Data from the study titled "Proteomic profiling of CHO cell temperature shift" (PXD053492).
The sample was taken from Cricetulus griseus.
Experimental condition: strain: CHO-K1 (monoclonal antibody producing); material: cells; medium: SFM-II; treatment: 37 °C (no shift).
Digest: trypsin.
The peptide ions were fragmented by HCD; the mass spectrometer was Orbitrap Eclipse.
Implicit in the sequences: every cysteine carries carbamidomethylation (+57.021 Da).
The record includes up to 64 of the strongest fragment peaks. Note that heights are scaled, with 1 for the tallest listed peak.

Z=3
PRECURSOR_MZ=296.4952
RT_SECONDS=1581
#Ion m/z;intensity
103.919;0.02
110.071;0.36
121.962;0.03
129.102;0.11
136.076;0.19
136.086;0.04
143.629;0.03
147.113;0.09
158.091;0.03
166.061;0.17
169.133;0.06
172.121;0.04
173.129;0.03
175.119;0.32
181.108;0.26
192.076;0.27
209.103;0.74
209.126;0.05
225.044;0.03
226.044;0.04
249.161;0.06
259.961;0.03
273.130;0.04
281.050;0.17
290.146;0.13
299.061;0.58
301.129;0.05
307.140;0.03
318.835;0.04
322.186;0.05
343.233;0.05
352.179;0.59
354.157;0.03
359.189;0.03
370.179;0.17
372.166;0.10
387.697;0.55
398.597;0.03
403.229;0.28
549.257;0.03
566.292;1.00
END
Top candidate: LAHYIDR - 98%
Modifications: none
Molecular formula: C40H62N12O11
Calculated monoisotopic mass: 886.4661 Da
Error: -2.6 ppm
Cleavages seen: 6 of 6
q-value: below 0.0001
Marked peaks: 175.119 is y(1) +R | 290.146 is y(2) +D | 403.229 is y(3) +I | 566.292 is y(4) +Y | 352.179 is y(5)++ +H | 387.697 is y(6)++ +A | 322.186 is b(3) +LAH | 158.091 is y(1)-NH3 | 181.108 is int. AH-CO | 209.103 is int. AH | 301.129 is int. HY | 372.166 is int. AHY | 110.071 is immonium H | 136.076 is immonium Y